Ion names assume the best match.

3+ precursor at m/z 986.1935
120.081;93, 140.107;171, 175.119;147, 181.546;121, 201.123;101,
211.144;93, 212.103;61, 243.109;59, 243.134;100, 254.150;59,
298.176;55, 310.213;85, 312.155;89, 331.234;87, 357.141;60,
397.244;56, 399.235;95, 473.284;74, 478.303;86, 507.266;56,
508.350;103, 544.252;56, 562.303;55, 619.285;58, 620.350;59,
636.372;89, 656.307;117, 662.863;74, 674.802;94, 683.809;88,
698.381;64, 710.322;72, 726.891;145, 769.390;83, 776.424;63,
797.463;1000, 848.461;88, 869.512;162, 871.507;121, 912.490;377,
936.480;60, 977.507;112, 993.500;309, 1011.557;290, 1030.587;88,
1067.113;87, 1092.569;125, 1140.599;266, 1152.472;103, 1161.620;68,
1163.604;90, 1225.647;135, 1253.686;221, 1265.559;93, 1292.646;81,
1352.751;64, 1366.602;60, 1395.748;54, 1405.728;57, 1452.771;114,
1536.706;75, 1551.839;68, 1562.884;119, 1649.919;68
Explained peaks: y2+ +K[+56.0262]K 331.234, y3+ +F 478.303, y5+ +SA 636.372, y8+ +DNA 936.480, y9+ +G 993.500, y10+ +V 1092.569, y11+ +A 1163.604, y12+ +E 1292.646, y13+ +I 1405.728, b4+ 508.350, b7+ +PYT 869.512, b11+ 1225.647, b12++ +V 662.863, b13+ +A 1395.748, b13++ 698.381, b14+ +G 1452.771, b14++ 726.891, b15+ +V 1551.839, b15++ 776.424, int PGSD 357.141, F immonium 120.081
Putative peptide: K[+56.0262]PLLPYTPGSDVAGVIEAVGDNASAFK[+56.0262]K (very low); [+56.0262]-KPLLPYTPGSDVAGVIEAVGDNASAFK[+56.0262]K (very low)
The peaks do not settle the modification site.

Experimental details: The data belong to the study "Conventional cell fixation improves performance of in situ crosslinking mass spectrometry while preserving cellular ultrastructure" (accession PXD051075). Organisms in this study: Escherichia coli and Homo sapiens. Recorded for this sample: strain: A549; material: cells; treatment: no fixation; dose: 1 mM labeling reagent; time: 30 min labeling; medium: Ham's F-12K with 10% FBS. The enzyme used for digestion was trypsin. Note that the data were acquired on Orbitrap Eclipse with HCD fragmentation.